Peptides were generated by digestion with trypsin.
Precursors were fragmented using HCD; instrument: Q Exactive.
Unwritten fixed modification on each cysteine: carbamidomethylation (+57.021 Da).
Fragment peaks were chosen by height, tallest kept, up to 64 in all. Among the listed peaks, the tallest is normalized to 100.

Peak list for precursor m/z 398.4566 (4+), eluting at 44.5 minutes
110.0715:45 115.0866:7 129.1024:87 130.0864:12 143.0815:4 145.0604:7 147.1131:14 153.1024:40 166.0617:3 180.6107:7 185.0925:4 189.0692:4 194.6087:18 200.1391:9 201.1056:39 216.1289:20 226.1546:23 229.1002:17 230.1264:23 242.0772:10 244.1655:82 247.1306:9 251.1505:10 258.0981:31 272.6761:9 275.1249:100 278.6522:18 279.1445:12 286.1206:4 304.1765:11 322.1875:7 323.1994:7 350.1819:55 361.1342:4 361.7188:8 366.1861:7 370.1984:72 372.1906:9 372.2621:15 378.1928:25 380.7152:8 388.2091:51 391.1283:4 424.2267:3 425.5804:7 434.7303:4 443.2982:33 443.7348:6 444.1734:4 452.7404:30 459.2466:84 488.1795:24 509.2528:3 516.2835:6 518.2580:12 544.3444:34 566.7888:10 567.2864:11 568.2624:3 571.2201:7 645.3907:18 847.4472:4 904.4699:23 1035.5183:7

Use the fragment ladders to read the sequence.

The precursor m/z of 398.4566 at charge 4+ translates to a neutral mass of 1589.797 Da.

For the y series, read from the C-terminus and start from water plus a proton (19.018):
y1 147.1131: +128.0953 = K
y2 244.1655: +97.0524 = P
y3 372.2621: +128.0966 = K
y4 443.2982: +71.0361 = A
y5 544.3444: +101.0462 = T
y6 645.3907: +101.0463 = T
y8 847.4472: +202.0565 = possibly D + S (order not shown)
y9 904.4699: +57.0227 = G
y10 1035.5183: +131.0484 = M
Final y -> MH+: 555.29 = an unassigned stretch

b ions, from the N-terminus, starting at a proton (1.007):
b2 275.1249: +274.1176 = possibly H + H
b3 388.2091: +113.0842 = L/I
b4 459.2466: +71.0375 = A

b 459.2466 plus y 1035.5183 differs from the neutral mass plus two protons by 97.05 = P

Combined: <274.1176>LAPMG<202.0565>TTAKPK. These steps give only the mass of each gap. Mass does not tell L from I, so L stands for either.

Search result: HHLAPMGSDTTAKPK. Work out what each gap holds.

274.1176: HH, 274.118 by calculation
202.0565: SD, 202.059 by calculation
Total: 1589.798 Da calculated, 1589.797 Da from the precursor.

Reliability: 99%
Peaks accounted for: [(110.07, "immonium H"), (129.10, "y1-H2O+"), (130.09, "y1-NH3+"), (145.06, "int. GS"), (147.11, "y1+"), (189.07, "int. MG"), (194.61, "b3++"), (200.14, "int. AK"), (201.11, "int. PM-CO"), (226.15, "y2-H2O+"), (229.10, "int. PM"), (230.13, "b4++"), (244.17, "y2+"), (247.13, "a2+"), (251.15, "int. HL"), (272.68, "y5++"), (275.12, "b2+"), (278.65, "b5++"), (286.12, "int. PMG"), (322.19, "int. HLA"), (323.20, "y6++"), (361.13, "int. GSDT"), (370.20, "b3-H2O+"), (372.26, "y3+"), (378.19, "y11+++"), (380.72, "y7++"), (388.21, "b3+"), (391.13, "int. MGSD"), (424.23, "y8++"), (443.30, "y4+"), (443.73, "y9-H2O++"), (452.74, "y9++"), (459.25, "b4+"), (488.18, "int. PMGSD"), (509.25, "y10-H2O++"), (518.26, "y10++"), (544.34, "y5+"), (566.79, "y11++"), (567.29, "y11++ iso1"), (645.39, "y6+"), (847.45, "y8+"), (904.47, "y9+"), (1035.52, "y10+")]